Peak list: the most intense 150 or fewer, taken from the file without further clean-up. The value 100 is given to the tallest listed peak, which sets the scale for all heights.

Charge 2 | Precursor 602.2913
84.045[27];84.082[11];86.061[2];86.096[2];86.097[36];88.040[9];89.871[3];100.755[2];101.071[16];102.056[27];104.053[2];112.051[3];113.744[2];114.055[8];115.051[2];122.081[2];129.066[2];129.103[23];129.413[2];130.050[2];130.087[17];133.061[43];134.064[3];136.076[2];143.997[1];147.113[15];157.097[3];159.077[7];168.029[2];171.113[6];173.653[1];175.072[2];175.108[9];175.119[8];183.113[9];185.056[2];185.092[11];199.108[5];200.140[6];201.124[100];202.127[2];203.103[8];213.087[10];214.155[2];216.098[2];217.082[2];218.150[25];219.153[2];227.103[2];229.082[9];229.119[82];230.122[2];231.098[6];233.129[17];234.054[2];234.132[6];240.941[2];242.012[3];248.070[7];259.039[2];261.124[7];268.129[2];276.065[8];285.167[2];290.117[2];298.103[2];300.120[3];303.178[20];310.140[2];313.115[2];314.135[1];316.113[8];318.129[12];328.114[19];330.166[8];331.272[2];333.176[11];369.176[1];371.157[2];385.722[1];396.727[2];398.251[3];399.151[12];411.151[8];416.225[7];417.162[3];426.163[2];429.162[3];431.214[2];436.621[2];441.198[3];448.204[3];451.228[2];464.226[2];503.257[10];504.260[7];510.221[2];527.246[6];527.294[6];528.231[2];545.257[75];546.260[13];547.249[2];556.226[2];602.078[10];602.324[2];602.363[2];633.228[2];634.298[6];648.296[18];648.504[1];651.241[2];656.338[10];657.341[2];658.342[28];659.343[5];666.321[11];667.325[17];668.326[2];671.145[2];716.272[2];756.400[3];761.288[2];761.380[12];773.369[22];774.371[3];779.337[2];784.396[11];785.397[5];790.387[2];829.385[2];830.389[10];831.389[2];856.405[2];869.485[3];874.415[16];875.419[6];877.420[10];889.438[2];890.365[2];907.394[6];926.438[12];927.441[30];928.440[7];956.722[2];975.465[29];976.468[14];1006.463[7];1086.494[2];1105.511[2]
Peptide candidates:
#1 VETTDLPDDAK (confident)
PTMs: none
Calculated monoisotopic mass: 1202.5667 Da
Share of listed intensity explained: 51%
Bond coverage: 9 of 10
Measured neutral mass: 1202.568 Da
Residues the ladder does not order: V1-E2
Peak assignments:
E-H2O immonium 84.05
K-NH3 immonium 84.08
L/I immonium 86.10
D immonium 88.04
E immonium 102.06
y1-H2O 129.10
y1-NH3 130.09
y1 147.11
y2-H2O 200.14
a2 201.12
a2 isotope 202.13
y2 218.15
y2 isotope 219.15
b2 229.12
b2 isotope 230.12
int. TTD-H2O 300.12
int. TTD 318.13
int. PDD 328.11
b3 330.17
y3 333.18
int. PDDA 399.15
b4 431.21
int. DLPD 441.20
y4 448.20
y5-H2O 527.25
b5-H2O 528.23
y5 545.26
y5 isotope 546.26
y6 658.34
y6 isotope 659.34
y7 773.37
y7 isotope 774.37
y8-H2O 856.41
y8 874.42
y8 isotope 875.42
y9 975.47
y9 isotope 976.47
y10-H2O 1086.49

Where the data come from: Protease used: trypsin. MS used: Q Exactive.